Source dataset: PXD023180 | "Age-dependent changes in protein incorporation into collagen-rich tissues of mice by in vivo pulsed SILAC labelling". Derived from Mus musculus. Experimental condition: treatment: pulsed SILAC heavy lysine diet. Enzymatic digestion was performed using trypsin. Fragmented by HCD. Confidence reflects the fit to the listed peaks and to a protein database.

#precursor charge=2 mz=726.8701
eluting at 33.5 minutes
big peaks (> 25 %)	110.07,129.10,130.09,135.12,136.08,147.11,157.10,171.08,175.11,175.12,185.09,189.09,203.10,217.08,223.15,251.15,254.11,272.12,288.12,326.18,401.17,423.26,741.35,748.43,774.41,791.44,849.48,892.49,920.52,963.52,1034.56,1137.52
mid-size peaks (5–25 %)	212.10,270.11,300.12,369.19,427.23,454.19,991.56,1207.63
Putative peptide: TTSEAATPNR(cit)YLK
Match confidence: high, 90%
Calculated monoisotopic mass: 1451.7256 Da; Precursor mass error: +0.0 ppm; Cleavages seen: 7 of 12; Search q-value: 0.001; Species: Mus musculus; Precursor neutral mass: 1451.726 Da
Annotation: 147.11: y1, 423.26: y3, 791.44: y6, 892.49: y7, 963.52: y8, 1034.56: y9, 203.10: b2, 129.10: y1-18, 130.09: y1-17, 774.41: y6-17, 185.09: b2-18, 272.12: b3-18, 401.17: b4-18, 175.11: a2, 171.08: int TS-18, 189.09: int TS, 212.10: int PN, 217.08: int SE, 270.11: int SEA-18, 288.12: int SEA, 369.19: int PNR(cit), 136.08: imm. Y